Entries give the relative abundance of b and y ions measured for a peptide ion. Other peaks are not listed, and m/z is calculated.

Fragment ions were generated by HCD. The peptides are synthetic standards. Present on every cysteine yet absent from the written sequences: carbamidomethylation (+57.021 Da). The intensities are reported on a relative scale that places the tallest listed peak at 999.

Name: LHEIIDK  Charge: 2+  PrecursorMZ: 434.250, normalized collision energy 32
147.113 250 y1
251.150 509 b2
262.140 310 y2
375.224 160 y3
377.708 999 y6++
380.193 380 b3
488.308 100 y4
493.277 180 b4
606.361 30 b5
617.350 320 y5
721.388 30 b6
754.409 90 y6

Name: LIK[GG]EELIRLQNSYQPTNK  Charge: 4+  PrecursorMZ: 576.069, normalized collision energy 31
147.113 60 y1
227.175 100 b2
230.132 130 y4++
261.156 170 y2
294.161 10 y5++
362.203 120 y3
364.203 10 b5++
375.693 10 y6++
420.745 10 b6++
459.256 999 y4
469.313 90 b3
488.956 20 b11+++
517.967 60 b12+++
555.338 50 b8++
587.315 160 y5
598.356 40 b4
611.880 40 b9++
674.852 30 y11++
675.909 220 b10++
692.367 30 y16+++
727.398 80 b5
731.394 80 y12++
732.930 250 b11++
750.378 130 y6
776.446 270 b12++
787.936 40 y13++
837.410 30 y7
840.483 70 b6
852.457 30 y14++
857.978 40 b13++
953.567 40 b7
1109.668 20 b8
1222.752 20 b9

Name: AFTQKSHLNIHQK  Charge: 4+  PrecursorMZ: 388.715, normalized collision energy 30
147.113 999 y1
219.113 330 b2
275.171 240 y2
376.724 160 y6++
412.230 569 y3
445.254 749 y7++
488.770 330 y8++
494.272 190 y12+++
552.817 559 y9++
576.314 170 b5
639.357 480 y5
667.370 230 y11++
752.441 280 y6
889.500 150 y7
976.532 190 y8

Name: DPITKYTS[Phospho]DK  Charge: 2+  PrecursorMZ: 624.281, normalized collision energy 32
147.113 739 y1
213.087 999 b2
262.140 250 y2
326.171 529 b3
347.128 70 y5++
427.219 330 b4
555.314 130 b5
718.377 310 b6
821.344 80 y6
922.392 340 y7

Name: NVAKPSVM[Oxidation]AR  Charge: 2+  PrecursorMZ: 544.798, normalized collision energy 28
175.119 20 y1
214.119 320 b2
285.156 240 b3
338.676 40 y6++
402.723 90 y7++
413.251 20 b4
438.242 180 y8++
487.776 40 y9++
579.292 20 y5
676.345 999 y6
804.440 140 y7
875.477 250 y8

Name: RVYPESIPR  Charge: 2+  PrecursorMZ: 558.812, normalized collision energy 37
175.119 678 y1
256.177 71 b2
272.172 535 y2
349.695 178 y6++
385.256 71 y3
419.240 285 b3
431.227 36 y7++
472.288 749 y4
601.330 143 y5
645.336 606 b5
698.383 963 y6
732.367 999 b6
845.452 500 b7
861.446 785 y7
942.504 107 b8
960.515 749 y8

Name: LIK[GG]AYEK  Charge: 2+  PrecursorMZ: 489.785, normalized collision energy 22
147.113 100 y1
227.175 280 b2
276.155 30 y2
376.701 70 y5++
433.243 150 y6++
439.219 40 y3
469.313 100 b3
510.256 180 y4
540.350 30 b4
703.414 40 b5
752.394 999 y5
832.456 70 b6
865.478 90 y6

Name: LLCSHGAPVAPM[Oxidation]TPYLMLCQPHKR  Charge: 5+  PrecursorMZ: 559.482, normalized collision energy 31
175.119 296 y1
227.175 259 b2
269.166 74 y4++
303.214 55 y2
306.152 37 b5++
357.185 37 y8+++
370.181 74 b7++
413.211 111 y6++
418.708 148 b8++
440.273 37 y3
468.242 259 b9++
469.753 148 y7++
481.585 296 y11+++
503.761 537 b10++
515.267 37 y12+++
535.273 407 y8++
537.326 574 y4
552.287 130 b11++
564.279 37 y13+++
591.815 500 y9++
596.630 130 y14+++
620.309 74 y15+++
653.332 55 y16+++
665.384 166 y5
668.318 37 b6
673.347 462 y10++
721.873 999 y11++
728.369 37 y19+++
739.356 444 b7
772.397 278 y12++
825.415 389 y6
862.929 55 b16++
894.441 185 y14++
935.477 166 b9
938.499 278 y7
979.494 37 y16++
1006.514 351 b10
1069.539 259 y8
1182.623 166 y9

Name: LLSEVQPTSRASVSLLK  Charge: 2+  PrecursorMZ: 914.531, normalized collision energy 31
147.113 210 y1
227.175 150 b2
260.197 270 y2
314.207 100 b3
373.281 80 y3
443.250 190 b4
460.313 200 y4
542.318 160 b5
559.381 20 y5
579.846 60 y11++
635.344 100 b12++
643.875 90 y12++
646.413 20 y6
670.377 160 b6
684.878 70 b13++
693.409 160 y13++
717.451 20 y7
728.394 220 b14++
757.930 90 y14++
784.936 80 b15++
801.446 440 y15++
841.478 20 b16++
857.989 120 y16++
960.584 20 y9
1061.631 30 y10
1111.611 20 b10
1158.684 999 y11
1182.648 40 b11
1269.680 120 b12
1286.743 310 y12
1368.748 160 b13
1385.811 130 y13
1455.780 120 b14
1568.864 210 b15
1601.886 90 y15
1681.948 150 b16

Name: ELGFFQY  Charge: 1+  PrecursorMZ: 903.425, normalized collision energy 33
182.081 125 y1
243.134 397 b2
300.155 999 b3
310.140 647 y2
447.224 670 b4
457.208 352 y3
594.292 136 b5

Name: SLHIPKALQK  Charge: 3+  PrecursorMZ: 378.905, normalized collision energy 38
147.113 270 y1
201.123 60 b2
275.171 180 y2
338.182 999 b3
342.724 100 y6++
388.255 130 y3
451.266 140 b4
459.293 270 y4
587.388 80 y5
684.440 300 y6
747.451 20 b7